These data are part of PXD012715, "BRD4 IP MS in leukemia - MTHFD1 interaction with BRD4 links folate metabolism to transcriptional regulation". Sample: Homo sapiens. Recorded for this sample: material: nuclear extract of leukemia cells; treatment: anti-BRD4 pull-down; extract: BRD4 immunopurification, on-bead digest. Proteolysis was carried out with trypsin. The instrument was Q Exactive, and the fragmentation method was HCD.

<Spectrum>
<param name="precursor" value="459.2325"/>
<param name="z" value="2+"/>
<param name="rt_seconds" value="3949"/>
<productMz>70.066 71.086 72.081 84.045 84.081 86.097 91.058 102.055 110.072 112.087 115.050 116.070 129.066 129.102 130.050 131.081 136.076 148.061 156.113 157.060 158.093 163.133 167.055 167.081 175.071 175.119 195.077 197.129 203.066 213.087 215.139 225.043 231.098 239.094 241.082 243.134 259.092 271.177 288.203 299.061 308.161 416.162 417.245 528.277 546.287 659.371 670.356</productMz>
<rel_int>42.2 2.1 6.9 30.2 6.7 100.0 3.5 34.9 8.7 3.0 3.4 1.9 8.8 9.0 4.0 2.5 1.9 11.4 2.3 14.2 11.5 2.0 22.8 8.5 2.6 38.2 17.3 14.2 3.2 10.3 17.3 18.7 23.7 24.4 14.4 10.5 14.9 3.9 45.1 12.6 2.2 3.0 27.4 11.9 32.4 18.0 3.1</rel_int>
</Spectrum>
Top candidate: EELEEIR (confident)
PTMs: none | Theoretical neutral mass: 916.4502 Da | Error: +0.3 ppm | Bonds covered: 5 of 6 | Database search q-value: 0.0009 | Precursor neutral mass: 916.450 Da
Annotation: 175.12 y1 | 288.20 y2 | 417.25 y3 | 546.29 y4 | 659.37 y5 | 259.09 b2 | 158.09 y1-NH3 | 271.18 y2-NH3 | 528.28 y4-H2O | 241.08 b2-H2O | 102.06 a1 | 231.10 a2 | 215.14 internal-EL-CO | 243.13 internal-EL | 84.05 imm. E-H2O | 86.10 imm. L/I | 112.09 imm. R-NH3